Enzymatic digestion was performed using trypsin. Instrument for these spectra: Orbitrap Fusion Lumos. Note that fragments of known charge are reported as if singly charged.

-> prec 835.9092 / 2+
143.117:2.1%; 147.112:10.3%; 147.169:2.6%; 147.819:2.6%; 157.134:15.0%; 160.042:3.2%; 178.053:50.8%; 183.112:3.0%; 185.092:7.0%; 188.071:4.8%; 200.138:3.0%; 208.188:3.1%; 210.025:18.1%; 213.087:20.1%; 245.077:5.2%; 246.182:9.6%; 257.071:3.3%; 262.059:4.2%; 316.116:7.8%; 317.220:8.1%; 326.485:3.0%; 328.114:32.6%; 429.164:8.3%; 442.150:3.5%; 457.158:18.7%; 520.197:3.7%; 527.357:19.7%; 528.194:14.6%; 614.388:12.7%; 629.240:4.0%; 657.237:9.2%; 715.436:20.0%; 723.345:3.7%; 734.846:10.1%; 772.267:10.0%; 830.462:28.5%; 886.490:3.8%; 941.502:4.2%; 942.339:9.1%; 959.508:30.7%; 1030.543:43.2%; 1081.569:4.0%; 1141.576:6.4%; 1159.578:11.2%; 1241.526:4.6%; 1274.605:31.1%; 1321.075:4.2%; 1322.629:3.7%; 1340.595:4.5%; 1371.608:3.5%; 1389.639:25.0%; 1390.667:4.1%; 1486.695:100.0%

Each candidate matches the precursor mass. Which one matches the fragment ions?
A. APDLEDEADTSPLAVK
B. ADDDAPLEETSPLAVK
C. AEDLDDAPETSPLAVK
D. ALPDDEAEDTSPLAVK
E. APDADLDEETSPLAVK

ALPDDEAEDTSPLAVK, option D.

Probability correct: 0.99
Peak annotations: 147.11: y1; 246.18: y2; 317.22: y3; 527.36: y5; 614.39: y6; 715.44: y7; 830.46: y8; 959.51: y9; 1030.54: y10; 1159.58: y11; 1274.61: y12; 1389.64: y13; 1486.70: y14; 1241.53: b12; 941.50: y9-H2O; 1141.58: y11-H2O; 734.85: y14-H2O^2+; 157.13: a2; 185.09: int SP; 213.09: int PD; 245.08: int DE; 316.12: int DEA; 328.11: int PDD; 457.16: int PDDE; 528.19: int PDDEA; 657.24: int PDDEAE